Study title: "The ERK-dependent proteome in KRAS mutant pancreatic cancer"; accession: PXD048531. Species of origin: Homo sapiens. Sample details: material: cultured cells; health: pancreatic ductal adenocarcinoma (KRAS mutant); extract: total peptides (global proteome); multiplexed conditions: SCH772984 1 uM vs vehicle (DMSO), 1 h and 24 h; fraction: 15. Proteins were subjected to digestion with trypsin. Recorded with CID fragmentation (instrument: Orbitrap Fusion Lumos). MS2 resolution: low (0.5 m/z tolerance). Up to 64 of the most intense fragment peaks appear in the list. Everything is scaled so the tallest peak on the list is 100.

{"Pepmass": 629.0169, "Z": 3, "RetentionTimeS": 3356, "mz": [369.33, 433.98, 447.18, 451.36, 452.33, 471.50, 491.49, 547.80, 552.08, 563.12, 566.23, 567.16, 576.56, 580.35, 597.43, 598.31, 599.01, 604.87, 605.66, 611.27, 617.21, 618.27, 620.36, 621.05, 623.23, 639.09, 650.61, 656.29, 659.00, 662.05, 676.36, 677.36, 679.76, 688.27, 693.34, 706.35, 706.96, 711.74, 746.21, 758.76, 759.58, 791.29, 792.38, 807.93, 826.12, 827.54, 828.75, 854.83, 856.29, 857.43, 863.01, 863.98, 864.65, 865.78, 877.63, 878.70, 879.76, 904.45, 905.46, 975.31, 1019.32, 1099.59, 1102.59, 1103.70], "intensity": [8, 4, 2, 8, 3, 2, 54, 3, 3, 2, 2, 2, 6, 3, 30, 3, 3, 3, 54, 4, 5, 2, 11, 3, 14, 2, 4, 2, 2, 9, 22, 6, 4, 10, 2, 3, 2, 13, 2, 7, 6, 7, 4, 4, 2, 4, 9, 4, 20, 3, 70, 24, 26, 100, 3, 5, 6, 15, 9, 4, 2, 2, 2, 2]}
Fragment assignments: b1++ (369.33); y3-NH3 (447.18); b3++ (491.49); y4 (563.12); b5++ (605.66); precursor-H2O+++ (623.23); b6++ (662.05); y5 (676.36); y5 isotope (677.36); b7++ (711.74); b9++ (856.29); y7 (904.45); y7 isotope (905.46)
Putative IDs:
* [TMTpro]-K[TMTpro]EDLDIVC[Carbamidomethyl]ER 99%
Modifications: a TMTpro tag on the N-terminus, a TMTpro tag on K1 and carbamidomethylation on C8 | Chemical formula: C68[13C]14H139N17[15N]4O26S | Monoisotopic mass: 1884.0272 Da | Explained intensity: 35% | Protein: DNA mismatch repair protein Mlh1 (MLH1, P40692) | Position in protein: 70-79 | Residues whose order the peaks leave open: E2-D3, L4-D5, C8-E9